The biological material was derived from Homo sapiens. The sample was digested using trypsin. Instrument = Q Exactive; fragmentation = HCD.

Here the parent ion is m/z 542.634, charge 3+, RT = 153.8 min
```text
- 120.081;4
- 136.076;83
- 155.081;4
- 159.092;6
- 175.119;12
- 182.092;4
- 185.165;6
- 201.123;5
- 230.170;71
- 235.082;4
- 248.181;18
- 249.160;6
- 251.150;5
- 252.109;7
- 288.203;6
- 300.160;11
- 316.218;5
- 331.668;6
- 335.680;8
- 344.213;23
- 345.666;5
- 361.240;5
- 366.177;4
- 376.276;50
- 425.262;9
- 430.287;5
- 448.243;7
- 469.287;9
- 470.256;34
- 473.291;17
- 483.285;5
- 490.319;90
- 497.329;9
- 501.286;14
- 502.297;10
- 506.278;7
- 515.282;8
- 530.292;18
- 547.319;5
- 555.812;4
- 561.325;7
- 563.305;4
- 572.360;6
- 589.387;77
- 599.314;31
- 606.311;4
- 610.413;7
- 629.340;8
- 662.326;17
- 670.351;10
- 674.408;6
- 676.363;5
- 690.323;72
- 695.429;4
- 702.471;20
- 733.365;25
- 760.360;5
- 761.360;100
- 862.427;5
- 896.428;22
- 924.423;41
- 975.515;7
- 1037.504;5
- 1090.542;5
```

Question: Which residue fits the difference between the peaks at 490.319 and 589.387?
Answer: Peak-to-peak difference 99.068; matches valine (V), residue mass 99.068.

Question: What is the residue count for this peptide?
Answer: Number of residues: 9.

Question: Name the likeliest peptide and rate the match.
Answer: [TMT6plex]-NWC[Carbamidomethyl]AYIVNK[TMT6plex] (firm)

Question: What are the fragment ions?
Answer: [(376.276, "y1"), (490.319, "y2"), (589.387, "y3"), (702.471, "y4"), (344.213, "b1"), (530.292, "b2"), (690.323, "b3"), (761.360, "b4"), (924.423, "b5"), (1037.504, "b6"), (473.291, "y2-NH3"), (572.360, "y3-NH3"), (316.218, "a1"), (502.297, "a2"), (662.326, "a3"), (733.365, "a4"), (896.428, "a5"), (136.076, "Y immonium"), (159.092, "W immonium"), (230.170, "tag ion")]

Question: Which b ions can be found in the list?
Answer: b1, b2, b3, b4, b5 and b6.

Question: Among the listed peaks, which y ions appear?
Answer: y1, y2, y3 and y4.

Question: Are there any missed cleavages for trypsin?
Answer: There are none.

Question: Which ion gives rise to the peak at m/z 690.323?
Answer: The signal at m/z 690.323 corresponds to b3, namely the first 3 residues (NWC), charge 1+.